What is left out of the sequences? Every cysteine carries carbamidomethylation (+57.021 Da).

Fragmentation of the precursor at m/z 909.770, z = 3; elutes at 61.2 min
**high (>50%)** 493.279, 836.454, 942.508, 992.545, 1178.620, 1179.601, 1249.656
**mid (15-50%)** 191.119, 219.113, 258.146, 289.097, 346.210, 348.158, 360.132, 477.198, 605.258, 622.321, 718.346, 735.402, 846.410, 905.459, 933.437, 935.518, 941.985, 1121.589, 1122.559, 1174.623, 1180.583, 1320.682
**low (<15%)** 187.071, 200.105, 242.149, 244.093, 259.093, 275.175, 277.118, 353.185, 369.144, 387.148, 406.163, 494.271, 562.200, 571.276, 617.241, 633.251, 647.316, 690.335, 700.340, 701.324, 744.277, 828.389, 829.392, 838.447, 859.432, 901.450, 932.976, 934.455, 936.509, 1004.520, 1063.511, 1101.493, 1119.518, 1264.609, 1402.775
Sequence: AFEEQLQSWCQAAGEGVTLEFAQK
Chance of being right: 99%
Close rivals: none
PTMs: only the fixed ones
Formula: C120H179N31O40S
Bond coverage: 20 of 23
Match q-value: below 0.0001
Protein match: Aminoacylase-1 (ACY1, Q03154)
Location: 285-308
Protein's organism: Homo sapiens
Neutral mass: 2726.288 Da
Residues whose order the peaks leave open: A1-F2, C10-Q11, Q23-K24
Assignments:
int GE 187.071
a2 191.119
int QA 200.105
b2 219.113
int QL 242.149
int GEG 244.093
y2-NH3 258.146
int EE 259.093
y2 275.175
int FE 277.118
int CQ 289.097
y3 346.210
b3 348.158
int CQA 360.132
int FEE 406.163
b4 477.198
y4 493.279
b5 605.258
y5 622.321
b6-H2O 700.340
b6-NH3 701.324
b6 718.346
y6 735.402
b7-H2O 828.389
y7 836.454
b7 846.410
b8 933.437
y8 935.518
y9 992.545
b9-H2O 1101.493
b9 1119.518
y10 1121.589
y11 1178.620
y12 1249.656
y13 1320.682

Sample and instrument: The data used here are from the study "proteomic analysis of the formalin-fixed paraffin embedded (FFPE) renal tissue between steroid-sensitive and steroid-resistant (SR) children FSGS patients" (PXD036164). The sample material stems from Homo sapiens. Sample details: material: kidney biopsy, formalin-fixed paraffin-embedded; clinical group: focal segmental glomerulosclerosis (children). Peptides were generated by digestion with trypsin. Measured on Q Exactive HF (HCD).